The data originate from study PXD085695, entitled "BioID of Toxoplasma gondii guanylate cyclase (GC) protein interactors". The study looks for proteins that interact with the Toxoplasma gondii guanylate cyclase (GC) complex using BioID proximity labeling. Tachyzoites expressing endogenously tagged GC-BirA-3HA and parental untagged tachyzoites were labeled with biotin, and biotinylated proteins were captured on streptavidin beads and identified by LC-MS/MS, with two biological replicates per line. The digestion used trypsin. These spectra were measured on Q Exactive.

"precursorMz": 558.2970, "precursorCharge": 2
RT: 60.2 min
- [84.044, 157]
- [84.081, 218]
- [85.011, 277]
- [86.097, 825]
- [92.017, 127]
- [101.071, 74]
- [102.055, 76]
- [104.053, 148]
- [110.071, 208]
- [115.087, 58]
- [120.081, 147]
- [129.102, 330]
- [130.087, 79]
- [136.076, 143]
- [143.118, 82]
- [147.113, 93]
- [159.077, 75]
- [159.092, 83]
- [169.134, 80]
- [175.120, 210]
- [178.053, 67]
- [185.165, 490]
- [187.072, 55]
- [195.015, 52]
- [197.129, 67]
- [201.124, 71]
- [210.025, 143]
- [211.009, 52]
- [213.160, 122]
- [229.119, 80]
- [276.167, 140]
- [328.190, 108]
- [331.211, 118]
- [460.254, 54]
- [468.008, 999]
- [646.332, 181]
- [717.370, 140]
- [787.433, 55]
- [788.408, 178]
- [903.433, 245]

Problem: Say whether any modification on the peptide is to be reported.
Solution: No modification to report.

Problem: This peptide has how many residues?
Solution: It contains 10 residues.

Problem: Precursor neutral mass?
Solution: 1114.579 Da, i.e. (m/z − 1.00728) × 2.

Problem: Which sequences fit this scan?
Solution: VLDAAWEGVR, high

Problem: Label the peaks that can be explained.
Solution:
m/z 84.044: imm E-H2O
m/z 86.097: imm L/I
m/z 102.055: imm E
m/z 159.092: imm W
m/z 175.120: y1
m/z 185.165: a2
m/z 213.160: b2
m/z 328.190: b3
m/z 331.211: y3
m/z 460.254: y4
m/z 646.332: y5
m/z 717.370: y6
m/z 788.408: y7
m/z 903.433: y8

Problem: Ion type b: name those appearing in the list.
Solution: b2 and b3.

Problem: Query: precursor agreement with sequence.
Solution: Referenced to the computed m/z of 558.2958, the error is +2.1 ppm.

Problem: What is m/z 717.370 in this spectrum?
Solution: The ion y6 accounts for m/z 717.370: the last 6 residues (AWEGVR), charge 1+.